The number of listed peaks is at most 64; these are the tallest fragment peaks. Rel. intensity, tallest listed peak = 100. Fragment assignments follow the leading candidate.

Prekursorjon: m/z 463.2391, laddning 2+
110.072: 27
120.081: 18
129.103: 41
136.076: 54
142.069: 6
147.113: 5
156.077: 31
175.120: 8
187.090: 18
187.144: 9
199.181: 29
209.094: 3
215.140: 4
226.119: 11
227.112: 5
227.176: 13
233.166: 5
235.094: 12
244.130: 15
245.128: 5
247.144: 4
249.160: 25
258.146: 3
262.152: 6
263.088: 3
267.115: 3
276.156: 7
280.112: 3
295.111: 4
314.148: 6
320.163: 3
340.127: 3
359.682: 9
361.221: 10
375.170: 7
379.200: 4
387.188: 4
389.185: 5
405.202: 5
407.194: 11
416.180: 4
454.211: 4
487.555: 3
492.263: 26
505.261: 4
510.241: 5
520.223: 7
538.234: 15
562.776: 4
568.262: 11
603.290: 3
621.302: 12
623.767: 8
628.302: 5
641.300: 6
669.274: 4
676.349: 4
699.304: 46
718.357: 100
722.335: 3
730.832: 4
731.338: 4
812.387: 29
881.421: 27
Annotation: 147.113 [y1 +K]; 276.156 [y2 +E]; 405.202 [y3 +E]; 568.262 [y4 +Y]; 699.304 [y5 +M]; 812.387 [y6 +L]; 227.176 [b2 +IL]; 129.103 [y1-H2O]; 258.146 [y2-H2O]; 387.188 [y3-H2O]; 199.181 [a2]; 136.076 [immonium Y]
Proposed peptides:
1. ILMYEEK 99%
Modifications: none | Monoisotopic mass: 924.4627 Da | Cleavages seen: 6 of 6 | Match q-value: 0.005 | Residues whose order the peaks leave open: none

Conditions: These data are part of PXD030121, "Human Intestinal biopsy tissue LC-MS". The origin of the sample is Homo sapiens. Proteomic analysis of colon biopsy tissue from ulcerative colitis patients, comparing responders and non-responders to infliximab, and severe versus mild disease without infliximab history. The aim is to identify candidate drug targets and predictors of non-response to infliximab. Sample details: material: colon biopsy tissue; clinical group: severe ulcerative colitis; treatment: none (no infliximab history). Enzyme: trypsin. The instrument was Orbitrap Exploris 480, and the fragmentation method was HCD.